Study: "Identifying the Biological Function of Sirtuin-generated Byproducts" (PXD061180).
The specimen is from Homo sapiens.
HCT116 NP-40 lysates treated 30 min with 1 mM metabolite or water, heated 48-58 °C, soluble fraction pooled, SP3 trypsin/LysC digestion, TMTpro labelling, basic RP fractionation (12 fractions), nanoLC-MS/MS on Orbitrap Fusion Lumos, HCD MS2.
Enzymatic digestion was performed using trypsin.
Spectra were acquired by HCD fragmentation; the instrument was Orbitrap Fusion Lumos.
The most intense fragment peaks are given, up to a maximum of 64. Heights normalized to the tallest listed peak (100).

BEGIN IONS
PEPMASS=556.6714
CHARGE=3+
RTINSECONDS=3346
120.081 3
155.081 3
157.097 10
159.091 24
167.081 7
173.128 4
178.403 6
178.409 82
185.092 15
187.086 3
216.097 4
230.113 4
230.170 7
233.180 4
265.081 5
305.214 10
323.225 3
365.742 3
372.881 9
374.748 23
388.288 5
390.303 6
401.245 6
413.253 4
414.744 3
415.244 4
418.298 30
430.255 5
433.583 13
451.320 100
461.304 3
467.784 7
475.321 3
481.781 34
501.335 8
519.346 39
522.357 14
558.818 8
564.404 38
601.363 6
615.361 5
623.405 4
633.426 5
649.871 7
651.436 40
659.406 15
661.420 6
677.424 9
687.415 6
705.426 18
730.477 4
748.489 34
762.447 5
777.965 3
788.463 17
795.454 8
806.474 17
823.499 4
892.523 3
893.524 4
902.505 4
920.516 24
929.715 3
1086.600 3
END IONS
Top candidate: (+304.21)-LTWTNPSIK(+304.21)
Posterior probability: 99%
Alternatives: none in contention
Mods: a TMTpro tag on the N-terminus and a TMTpro tag on K9; Molecular formula: C65[13C]14H128N14[15N]4O20; Calculated mass: 1666.9903 Da; Error: +1.2 ppm; Bonds covered: 8 of 8; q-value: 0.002; From protein: Interleukin-6 receptor subunit beta (IL6ST, P40189); Location: 242-250; Protein's organism: Homo sapiens; Residues whose order the peaks leave open: none
Interpreted peaks: 157.10 (internal PS-28), 159.09 (immonium W), 167.08 (internal PS-18), 185.09 (internal PS), 216.10 (internal TN), 305.21 (intact tag), 365.74 (y4-18^2), 374.75 (y4^2), 390.30 (a1), 418.30 (b1), 451.32 (y1), 501.34 (b2-18), 519.35 (b2), 564.40 (y2), 633.43 (y3-18), 651.44 (y3), 677.42 (a3), 687.42 (b3-18), 705.43 (b3), 730.48 (y4-18), 748.49 (y4), 788.46 (b4-18), 806.47 (b4), 892.52 (a5), 902.51 (b5-18), 920.52 (b5), 1086.60 (b7-18)